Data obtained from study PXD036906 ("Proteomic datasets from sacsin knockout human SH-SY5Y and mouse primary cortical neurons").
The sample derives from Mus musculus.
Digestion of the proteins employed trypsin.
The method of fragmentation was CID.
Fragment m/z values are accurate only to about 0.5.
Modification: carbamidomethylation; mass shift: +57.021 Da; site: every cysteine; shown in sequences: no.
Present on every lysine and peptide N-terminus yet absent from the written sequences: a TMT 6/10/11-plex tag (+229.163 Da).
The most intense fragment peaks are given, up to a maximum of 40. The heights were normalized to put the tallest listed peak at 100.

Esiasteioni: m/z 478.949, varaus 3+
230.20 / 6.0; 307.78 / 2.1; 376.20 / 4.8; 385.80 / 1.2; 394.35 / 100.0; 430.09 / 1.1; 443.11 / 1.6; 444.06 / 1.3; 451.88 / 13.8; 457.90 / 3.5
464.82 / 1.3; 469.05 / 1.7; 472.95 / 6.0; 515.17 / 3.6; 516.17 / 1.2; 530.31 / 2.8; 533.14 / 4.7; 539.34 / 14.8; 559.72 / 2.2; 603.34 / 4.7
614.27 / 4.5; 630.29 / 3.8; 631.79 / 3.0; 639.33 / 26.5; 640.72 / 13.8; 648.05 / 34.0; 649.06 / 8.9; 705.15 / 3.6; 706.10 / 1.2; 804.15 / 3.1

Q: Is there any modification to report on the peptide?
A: No.

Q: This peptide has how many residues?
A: Peptide length = 9 residues.

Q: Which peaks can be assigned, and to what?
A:
mz,ion
394.35,y5(2+)
451.88,y6(2+)
472.95,parent-18(3+)
530.31,b8(2+)
533.14,b3
559.72,y8(2+)
614.27,y3-17
648.05,b4
649.06,b4 isotope
705.15,b5
706.10,b5 isotope
804.15,b6

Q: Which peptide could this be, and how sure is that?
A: SSEDGVVRK - confident, 99%

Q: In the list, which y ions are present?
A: y5, y6 and y8.

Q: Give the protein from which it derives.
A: E3 ubiquitin-protein ligase Praja-2 (Pja2, Q80U04), residues 258 to 266.

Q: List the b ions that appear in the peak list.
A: b3, b4, b5, b6 and b8.